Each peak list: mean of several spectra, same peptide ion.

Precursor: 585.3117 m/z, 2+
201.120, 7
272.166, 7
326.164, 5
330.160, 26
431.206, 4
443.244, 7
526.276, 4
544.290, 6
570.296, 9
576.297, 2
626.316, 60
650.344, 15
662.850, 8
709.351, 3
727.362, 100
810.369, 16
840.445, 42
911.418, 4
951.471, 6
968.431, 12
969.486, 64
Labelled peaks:
ion	m/z
y2 +PR	272.166
y6	626.316
y7 +T	727.362
y8 +I	840.445
y9 +E	969.486
b2 +TV	201.120
b3 +E	330.160
b4 +I	443.244
b5 +T	544.290
y7-H2O	709.351
y9-H2O	951.471
b5-H2O	526.276
precursor-H2O++	576.297
Call: TVEITGPAEPR
Reliability: 99%
Close rivals: none close
PTMs: none
Formula: C50H84N14O18
Theoretical neutral mass: 1168.6088 Da
Matched intensity: 82%
Cleavages seen: 5 of 10
Protein: Malate synthase, glyoxysomal (LIP, P49081)
Position in protein: 96-106
Protein's organism: Zea mays

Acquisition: This sample is of Zea mays origin. For these spectra the fragmentation method was CID.